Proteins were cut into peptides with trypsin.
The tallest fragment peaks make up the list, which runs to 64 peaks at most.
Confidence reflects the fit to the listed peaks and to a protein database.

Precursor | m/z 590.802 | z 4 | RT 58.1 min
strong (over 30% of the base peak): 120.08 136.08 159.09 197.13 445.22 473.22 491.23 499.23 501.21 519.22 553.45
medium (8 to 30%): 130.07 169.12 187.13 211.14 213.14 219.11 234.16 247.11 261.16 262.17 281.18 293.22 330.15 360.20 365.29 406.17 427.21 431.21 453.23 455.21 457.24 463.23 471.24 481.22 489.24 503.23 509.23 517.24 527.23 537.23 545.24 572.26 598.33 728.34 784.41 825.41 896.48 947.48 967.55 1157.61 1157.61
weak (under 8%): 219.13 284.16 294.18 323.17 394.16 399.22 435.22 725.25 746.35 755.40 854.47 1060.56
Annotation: imm(Y) = 136.08, imm(W) = 159.09, b3 = 406.17, b4 = 503.23, y6 = 598.33, b7-H2O = 728.34, b7 = 746.35, y7 = 784.41, y8 = 947.48, y9 = 1060.56, y10 = 1157.61
Sequence: QYNPAATIWGTPLYWGHAVSK (90%)
Elemental formula: C112H158N28O29; Theoretical neutral mass: 2359.1750 Da; Matched intensity: 16%; Termini: one end was not made by the enzyme